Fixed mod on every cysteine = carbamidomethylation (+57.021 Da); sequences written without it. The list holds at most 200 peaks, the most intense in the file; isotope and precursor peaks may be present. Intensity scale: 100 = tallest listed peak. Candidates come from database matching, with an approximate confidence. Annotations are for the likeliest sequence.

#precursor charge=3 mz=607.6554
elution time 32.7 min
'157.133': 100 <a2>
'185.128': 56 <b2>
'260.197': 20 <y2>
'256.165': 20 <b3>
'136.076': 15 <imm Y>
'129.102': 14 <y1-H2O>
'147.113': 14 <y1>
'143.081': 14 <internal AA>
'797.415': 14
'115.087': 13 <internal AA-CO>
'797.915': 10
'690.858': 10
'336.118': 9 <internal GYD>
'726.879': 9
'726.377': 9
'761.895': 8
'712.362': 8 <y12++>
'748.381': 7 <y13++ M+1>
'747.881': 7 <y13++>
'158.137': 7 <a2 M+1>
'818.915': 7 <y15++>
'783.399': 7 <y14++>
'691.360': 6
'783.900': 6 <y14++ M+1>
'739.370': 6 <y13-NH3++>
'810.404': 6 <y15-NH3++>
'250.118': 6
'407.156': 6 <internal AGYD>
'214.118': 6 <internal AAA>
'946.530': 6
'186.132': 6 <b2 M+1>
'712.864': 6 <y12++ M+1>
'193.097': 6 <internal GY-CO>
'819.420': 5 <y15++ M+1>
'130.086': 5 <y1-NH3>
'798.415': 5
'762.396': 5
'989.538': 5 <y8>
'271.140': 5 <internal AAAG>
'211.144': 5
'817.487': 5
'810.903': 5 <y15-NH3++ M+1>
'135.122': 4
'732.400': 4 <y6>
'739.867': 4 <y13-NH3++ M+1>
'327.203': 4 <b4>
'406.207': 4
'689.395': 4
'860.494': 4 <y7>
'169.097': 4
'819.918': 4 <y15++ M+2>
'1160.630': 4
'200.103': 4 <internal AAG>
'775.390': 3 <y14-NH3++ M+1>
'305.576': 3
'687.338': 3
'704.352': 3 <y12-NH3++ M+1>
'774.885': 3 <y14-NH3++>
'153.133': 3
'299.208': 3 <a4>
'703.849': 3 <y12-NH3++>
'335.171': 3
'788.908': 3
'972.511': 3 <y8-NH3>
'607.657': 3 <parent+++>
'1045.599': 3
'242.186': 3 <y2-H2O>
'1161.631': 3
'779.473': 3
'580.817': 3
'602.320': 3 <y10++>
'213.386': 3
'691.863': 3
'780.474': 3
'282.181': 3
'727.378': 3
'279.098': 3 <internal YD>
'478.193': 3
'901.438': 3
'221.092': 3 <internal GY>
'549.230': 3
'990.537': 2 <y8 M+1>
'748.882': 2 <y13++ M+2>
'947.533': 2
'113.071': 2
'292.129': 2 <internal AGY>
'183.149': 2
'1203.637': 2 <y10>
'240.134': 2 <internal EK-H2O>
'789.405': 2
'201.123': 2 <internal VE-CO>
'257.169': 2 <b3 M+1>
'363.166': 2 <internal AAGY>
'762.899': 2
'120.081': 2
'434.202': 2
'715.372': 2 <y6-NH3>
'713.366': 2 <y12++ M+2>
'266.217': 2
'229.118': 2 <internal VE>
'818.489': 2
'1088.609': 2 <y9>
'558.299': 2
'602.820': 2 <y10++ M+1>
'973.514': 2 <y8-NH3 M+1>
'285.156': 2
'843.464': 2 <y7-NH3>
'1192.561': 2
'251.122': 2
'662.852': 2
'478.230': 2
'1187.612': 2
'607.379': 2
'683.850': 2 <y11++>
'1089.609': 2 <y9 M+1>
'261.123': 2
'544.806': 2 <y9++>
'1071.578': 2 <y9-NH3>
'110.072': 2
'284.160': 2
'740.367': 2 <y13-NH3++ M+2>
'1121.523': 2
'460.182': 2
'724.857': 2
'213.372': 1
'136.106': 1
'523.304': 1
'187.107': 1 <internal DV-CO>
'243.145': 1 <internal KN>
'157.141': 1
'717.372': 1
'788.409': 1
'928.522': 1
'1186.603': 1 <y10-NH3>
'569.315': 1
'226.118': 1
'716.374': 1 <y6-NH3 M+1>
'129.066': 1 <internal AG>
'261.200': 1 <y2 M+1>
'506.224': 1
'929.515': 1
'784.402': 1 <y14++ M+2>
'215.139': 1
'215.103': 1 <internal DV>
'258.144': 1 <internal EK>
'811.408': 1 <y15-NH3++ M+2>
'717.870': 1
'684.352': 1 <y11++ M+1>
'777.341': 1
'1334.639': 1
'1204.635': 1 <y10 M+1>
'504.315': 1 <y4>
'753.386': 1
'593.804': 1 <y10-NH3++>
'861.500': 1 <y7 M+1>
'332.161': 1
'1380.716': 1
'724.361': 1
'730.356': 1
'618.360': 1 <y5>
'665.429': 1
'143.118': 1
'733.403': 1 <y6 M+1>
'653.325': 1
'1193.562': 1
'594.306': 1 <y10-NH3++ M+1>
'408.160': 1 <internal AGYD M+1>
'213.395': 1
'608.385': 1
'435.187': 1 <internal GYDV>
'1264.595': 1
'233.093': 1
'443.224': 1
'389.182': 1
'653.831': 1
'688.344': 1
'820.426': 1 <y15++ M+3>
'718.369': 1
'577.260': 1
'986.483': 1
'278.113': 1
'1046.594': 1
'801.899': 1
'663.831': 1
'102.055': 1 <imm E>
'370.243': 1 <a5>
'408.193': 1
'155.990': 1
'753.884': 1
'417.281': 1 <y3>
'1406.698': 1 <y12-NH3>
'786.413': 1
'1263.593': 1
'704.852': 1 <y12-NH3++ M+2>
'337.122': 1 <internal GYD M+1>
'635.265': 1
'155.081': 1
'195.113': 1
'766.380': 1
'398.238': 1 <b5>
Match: ALAAAGYDVEKNNSR(cit)IK
Estimated confidence: strong, 85%
Mods: citrullination on R15; Intensity explained: 67%; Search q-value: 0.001; Residues whose order the peaks leave open: A1-L2

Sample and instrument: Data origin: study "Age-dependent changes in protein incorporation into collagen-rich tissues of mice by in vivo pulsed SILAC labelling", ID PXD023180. Sampled organism(s): Mus musculus. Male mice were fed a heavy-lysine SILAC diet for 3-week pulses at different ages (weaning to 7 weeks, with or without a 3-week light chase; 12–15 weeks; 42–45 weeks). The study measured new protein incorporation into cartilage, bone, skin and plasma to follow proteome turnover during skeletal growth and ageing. Experimental condition: treatment: pulsed SILAC heavy lysine diet. Cleavage enzyme: trypsin. The fragments were produced by HCD.